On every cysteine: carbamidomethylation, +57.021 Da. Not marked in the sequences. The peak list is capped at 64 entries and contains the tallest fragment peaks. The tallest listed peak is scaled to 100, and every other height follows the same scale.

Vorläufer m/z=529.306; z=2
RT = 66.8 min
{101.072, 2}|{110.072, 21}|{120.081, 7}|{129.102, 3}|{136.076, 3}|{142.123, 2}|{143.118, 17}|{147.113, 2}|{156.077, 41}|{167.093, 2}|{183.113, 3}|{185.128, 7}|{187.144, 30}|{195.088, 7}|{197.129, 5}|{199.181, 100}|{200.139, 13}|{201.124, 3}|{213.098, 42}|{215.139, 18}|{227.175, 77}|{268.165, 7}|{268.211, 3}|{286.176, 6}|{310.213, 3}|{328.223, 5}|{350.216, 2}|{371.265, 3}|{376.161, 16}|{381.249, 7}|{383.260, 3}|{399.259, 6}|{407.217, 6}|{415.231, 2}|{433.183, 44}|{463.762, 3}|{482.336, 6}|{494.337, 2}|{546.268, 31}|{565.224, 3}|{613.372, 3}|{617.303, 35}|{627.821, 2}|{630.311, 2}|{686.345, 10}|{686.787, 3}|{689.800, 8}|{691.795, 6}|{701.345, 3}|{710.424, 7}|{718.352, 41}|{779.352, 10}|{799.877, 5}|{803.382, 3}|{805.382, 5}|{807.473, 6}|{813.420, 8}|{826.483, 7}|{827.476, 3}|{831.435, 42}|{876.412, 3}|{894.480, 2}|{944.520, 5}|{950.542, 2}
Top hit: LLLTAIGYGH
ID confidence: confident
Mods: none | Share of listed intensity explained: 78% | Bond coverage: 9 of 9
Peaks accounted for:
110.072 imm H
136.076 imm Y
156.077 y1
185.128 internal AI
187.144 internal LT-CO
195.088 y2-H2O
197.129 internal LT-H2O
199.181 a2
213.098 y2
215.139 internal LT
227.175 b2
268.165 internal LTA-H2O
286.176 internal LTA
310.213 internal LLT-H2O
328.223 internal LLT
376.161 y3
399.259 internal LLTA
407.217 y8-H2O++
433.183 y4
463.762 y9-H2O++
494.337 b5-H2O
546.268 y5
617.303 y6
718.352 y7
813.420 y8-H2O
831.435 y8
944.520 y9

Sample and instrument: The sample under study is from Homo sapiens. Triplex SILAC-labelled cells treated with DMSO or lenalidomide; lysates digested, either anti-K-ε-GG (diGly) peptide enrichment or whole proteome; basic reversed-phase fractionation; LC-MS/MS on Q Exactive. Conditions of this sample: extract: whole proteome; method: triplex SILAC (light/medium/heavy), basic reversed-phase fractionation, Q Exactive; silac mix: light lenalidomide 1 uM, medium lenalidomide 10 uM, heavy DMSO; fraction: 04. Frag. method: HCD.